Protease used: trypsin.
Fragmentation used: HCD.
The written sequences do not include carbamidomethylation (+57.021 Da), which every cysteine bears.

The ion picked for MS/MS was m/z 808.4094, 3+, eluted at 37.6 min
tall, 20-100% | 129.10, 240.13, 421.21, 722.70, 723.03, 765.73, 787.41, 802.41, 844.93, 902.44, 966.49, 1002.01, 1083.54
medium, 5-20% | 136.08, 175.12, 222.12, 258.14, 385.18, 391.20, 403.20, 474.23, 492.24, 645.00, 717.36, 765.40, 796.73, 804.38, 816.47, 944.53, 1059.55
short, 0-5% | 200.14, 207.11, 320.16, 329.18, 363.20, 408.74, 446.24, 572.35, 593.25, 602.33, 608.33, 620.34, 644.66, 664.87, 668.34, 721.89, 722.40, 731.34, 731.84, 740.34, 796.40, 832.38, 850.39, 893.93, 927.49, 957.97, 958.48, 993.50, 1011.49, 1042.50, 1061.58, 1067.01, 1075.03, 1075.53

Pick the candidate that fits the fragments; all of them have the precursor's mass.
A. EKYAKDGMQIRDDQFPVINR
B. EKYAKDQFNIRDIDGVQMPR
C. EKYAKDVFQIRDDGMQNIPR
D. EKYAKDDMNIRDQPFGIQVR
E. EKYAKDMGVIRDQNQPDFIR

Answer D: EKYAKDDMNIRDQPFGIQVR. b and y ions that find a matching peak: 11 for A, 10 for B, 10 for C, 23 for D and 10 for E.

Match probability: 0.99
Interpreted peaks:
175.12	y1
572.35	y5
816.47	y7
408.74	y7++
944.53	y8
1059.55	y9
608.33	y10++
664.87	y11++
721.89	y12++
787.41	y13++
844.93	y14++
902.44	y15++
966.49	y16++
1002.01	y17++
668.34	y17+++
1083.54	y18++
722.70	y18+++
765.40	y19+++
258.14	b2
421.21	b3
492.24	b4
620.34	b5
850.39	b7
740.34	b12++
804.38	b13++
1011.49	b17++
893.93	y15-NH3++
993.50	y17-NH3++
1075.03	y18-NH3++
240.13	b2-H2O
403.20	b3-H2O
474.23	b4-H2O
602.33	b5-H2O
717.36	b6-H2O
832.38	b7-H2O
731.34	b12-H2O++
1067.01	b18-NH3++
802.41	precursor-H2O+++
200.14	AK internal
363.20	KYA internal
446.24	FGIQ internal
136.08	Imm-Y
722.40	y12++ iso1
723.03	y18+++ iso1
765.73	y19+++ iso1
1075.53	y18-NH3++ iso1